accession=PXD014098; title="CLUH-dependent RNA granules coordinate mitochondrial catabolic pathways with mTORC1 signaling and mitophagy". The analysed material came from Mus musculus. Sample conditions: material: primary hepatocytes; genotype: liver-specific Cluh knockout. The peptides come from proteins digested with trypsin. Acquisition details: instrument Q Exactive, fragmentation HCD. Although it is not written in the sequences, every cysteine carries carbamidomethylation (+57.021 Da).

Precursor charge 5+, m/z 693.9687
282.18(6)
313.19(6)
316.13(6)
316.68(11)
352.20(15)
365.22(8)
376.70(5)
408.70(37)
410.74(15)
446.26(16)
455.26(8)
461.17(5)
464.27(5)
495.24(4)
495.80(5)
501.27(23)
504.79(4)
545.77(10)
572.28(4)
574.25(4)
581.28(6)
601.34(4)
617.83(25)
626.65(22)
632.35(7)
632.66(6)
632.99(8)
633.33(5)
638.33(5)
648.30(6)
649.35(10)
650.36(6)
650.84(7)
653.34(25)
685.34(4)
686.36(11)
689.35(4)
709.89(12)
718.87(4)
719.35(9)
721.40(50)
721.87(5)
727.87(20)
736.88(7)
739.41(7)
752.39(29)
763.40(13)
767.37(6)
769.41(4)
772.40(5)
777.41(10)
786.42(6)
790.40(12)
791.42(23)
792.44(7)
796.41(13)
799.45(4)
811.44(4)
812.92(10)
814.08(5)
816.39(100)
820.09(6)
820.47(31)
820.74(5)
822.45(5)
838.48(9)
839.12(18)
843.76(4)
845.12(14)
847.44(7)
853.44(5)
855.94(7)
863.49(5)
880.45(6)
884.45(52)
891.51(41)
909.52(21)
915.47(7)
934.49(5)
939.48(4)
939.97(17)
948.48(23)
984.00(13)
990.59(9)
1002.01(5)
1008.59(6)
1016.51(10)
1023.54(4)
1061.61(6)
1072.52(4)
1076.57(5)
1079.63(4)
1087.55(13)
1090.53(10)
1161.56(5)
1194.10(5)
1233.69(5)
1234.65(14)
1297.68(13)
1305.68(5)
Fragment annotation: y4 at 501.27 | y5 at 648.30 | y6 at 719.35 | y7 at 816.39 | y7²⁺ at 408.70 | y8 at 915.47 | y9 at 1016.51 | y10 at 1087.55 | y12 at 1297.68 | y12²⁺ at 649.35 | y19²⁺ at 1002.01 | y23²⁺ at 1194.10 | y23³⁺ at 796.41 | y24³⁺ at 820.09 | b7 at 739.41 | b8 at 838.48 | b9 at 909.52 | b9²⁺ at 455.26 | b10 at 1008.59 | b11 at 1079.63 | y7-CH4SO at 752.39 | y7-CH4SO²⁺ at 376.70 | y10-CH4SO at 1023.54 | y12-CH4SO at 1233.69 | y26-H2O²⁺ at 1305.68 | b4-H2O at 464.27 | b6-H2O at 650.36 | b7-H2O at 721.40 | b8-H2O at 820.47 | b8-H2O²⁺ at 410.74 | b9-H2O at 891.51 | b9-H2O²⁺ at 446.26 | b10-H2O at 990.59 | b10-H2O²⁺ at 495.80 | b11-H2O at 1061.61 | b16-NH3²⁺ at 792.44 | b22-NH3²⁺ at 1076.57 | PIA internal at 282.18 | PAM[Oxidation] internal at 316.13
Proposed peptides:
1) EPVRVSAVAVAPTSVHSSVGHTPIATVPAM[Oxidation]PQEK (0.90)
Modifications: oxidation on M30; Elemental formula: C151H249N43O48S; Calculated mass: 3464.8086 Da; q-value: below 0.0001; Source protein: Ribosome-binding protein 1 (Rrbp1, Q99PL5); Neutral mass: 3464.807 Da; Residues whose order the peaks leave open: E1-A7, P12-V15, H16-T22, P23-I24, P31-K34